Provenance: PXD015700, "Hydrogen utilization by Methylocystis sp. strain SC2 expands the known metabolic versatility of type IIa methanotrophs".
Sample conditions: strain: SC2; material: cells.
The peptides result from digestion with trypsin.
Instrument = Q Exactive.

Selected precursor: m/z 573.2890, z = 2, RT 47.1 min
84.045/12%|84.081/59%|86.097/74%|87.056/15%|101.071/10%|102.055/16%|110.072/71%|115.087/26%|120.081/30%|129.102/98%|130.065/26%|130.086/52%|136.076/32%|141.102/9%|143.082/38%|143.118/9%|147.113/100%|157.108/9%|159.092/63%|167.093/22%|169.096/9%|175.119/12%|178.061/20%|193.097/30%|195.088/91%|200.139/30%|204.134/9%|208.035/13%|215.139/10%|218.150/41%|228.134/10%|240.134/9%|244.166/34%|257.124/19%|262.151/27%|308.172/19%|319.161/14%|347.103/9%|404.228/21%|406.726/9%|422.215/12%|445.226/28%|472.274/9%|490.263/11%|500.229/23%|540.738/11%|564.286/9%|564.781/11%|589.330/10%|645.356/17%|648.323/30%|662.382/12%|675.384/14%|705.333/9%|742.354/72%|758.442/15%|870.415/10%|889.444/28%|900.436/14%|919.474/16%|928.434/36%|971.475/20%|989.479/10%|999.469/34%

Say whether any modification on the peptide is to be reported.
No modifications to list.

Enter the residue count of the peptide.
A total of 9 residues.

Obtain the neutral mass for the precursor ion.
Take the m/z, subtract 1.00728, multiply what remains by 2, and you get 1144.563 Da.

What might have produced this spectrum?
1. RPMDIEWAK: 0.98

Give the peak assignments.
84.045 (Imm-E-H2O), 84.081 (Imm-K-NH3), 86.097 (Imm-L/I), 102.055 (Imm-E), 129.102 (y(1)-H2O), 130.086 (y(1)-NH3), 147.113 (y(1)), 159.092 (Imm-W), 200.139 (y(2)-H2O), 218.150 (y(2)), 404.228 (y(3)), 500.229 (b(4)), 564.286 (p-H2O++), 564.781 (p-NH3++), 742.354 (b(6)), 900.436 (a(7)), 928.434 (b(7)), 971.475 (a(8)), 989.479 (y(8)), 999.469 (b(8))

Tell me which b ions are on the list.
b4, b6, b7 and b8.